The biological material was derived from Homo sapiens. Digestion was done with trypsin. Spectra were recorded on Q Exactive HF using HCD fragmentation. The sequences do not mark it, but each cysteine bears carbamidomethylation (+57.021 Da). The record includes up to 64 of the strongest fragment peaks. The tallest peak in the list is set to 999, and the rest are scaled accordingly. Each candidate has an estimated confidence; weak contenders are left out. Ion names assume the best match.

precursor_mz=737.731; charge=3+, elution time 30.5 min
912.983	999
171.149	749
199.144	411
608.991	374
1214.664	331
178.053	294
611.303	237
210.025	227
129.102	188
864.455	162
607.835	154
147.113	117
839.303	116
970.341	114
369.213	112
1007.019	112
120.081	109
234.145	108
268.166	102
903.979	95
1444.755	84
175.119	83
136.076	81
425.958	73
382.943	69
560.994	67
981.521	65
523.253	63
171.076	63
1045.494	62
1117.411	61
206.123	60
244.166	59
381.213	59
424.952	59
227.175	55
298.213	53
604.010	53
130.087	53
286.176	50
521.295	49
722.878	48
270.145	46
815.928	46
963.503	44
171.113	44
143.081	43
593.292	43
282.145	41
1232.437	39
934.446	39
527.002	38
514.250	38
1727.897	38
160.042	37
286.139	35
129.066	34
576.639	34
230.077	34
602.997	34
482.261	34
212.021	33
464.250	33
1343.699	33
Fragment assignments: 912.98 is y17(2+) | 171.15 is a2 | 199.14 is b2 | 1214.66 is y11 | 611.30 is PPSVTE internal | 129.10 is y1-H2O | 864.46 is y16(2+) | 607.84 is y11(2+) | 147.11 is y1 | 369.21 is b4-H2O | 1007.02 is y19(2+) | 234.15 is y2 | 268.17 is b3-H2O | 903.98 is y17-H2O(2+) | 1444.76 is y13 | 381.21 is PPSV internal | 130.09 is y1-NH3 | 286.18 is b3 | 521.30 is y5 | 722.88 is y13(2+) | 815.93 is y15(2+) | 963.50 is y18(2+) | 282.15 is PPS internal | 514.25 is PSVTE internal | 1727.90 is y16 | 286.14 is STP internal | 482.26 is PPSVT internal | 1343.70 is y12
What it could be: {"VVSTPPSVTEPPEKELSTVSK": 0.99}
Formula: C97H163N23O35
Backbone bonds with an ion: 11 of 20
Source protein: A-kinase anchor protein 1, mitochondrial (AKAP1, Q92667)
Protein's organism: Homo sapiens
Residues the ladder does not order: S7-V8, P11-L16, S17-V19
Probable second peptide in the scan: GANDFMCDEMER/2 at m/z 737.78, with 129.07 is b2 | 175.12 is y1 | 839.30 is y6 | 970.34 is y7 | 1117.41 is y8 | 1232.44 is y9